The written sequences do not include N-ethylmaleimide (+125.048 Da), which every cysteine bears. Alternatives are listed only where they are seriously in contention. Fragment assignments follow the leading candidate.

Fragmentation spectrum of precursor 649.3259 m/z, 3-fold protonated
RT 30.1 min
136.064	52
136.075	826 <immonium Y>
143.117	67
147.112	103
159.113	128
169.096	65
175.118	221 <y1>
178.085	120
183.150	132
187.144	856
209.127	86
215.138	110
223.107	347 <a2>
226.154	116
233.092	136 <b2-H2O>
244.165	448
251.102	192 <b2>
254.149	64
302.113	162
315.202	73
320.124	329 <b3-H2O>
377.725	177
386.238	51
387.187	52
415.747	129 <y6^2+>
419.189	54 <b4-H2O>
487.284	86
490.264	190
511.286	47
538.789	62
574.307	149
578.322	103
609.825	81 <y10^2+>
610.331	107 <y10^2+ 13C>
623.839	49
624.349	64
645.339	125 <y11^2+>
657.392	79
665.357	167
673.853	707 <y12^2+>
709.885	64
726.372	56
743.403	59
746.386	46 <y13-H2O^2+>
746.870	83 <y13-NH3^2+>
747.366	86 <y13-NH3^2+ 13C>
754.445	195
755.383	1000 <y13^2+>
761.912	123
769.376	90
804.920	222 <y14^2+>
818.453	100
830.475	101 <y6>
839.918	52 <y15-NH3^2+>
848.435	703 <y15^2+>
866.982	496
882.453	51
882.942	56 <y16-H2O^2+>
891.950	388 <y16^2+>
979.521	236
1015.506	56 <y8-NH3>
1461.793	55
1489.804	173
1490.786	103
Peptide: YSSVYGASVSDEELKRR (0.99)
Theoretical neutral mass: 1944.9541 Da; Intensity explained: 52%; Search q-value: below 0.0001; Precursor neutral mass: 1944.956 Da; Stretches of unproven order: S8-D11, E12-R16

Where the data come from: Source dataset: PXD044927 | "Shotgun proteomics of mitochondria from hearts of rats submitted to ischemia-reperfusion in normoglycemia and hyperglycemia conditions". The sample analysed here came from Rattus norvegicus. The sample: material: cardiac mitochondria; treatment: ex vivo ischemia-reperfusion; medium: hyperglycemic Krebs-Henseleit buffer. Digestion of the proteins employed trypsin. Note that the instrument was Q Exactive HF.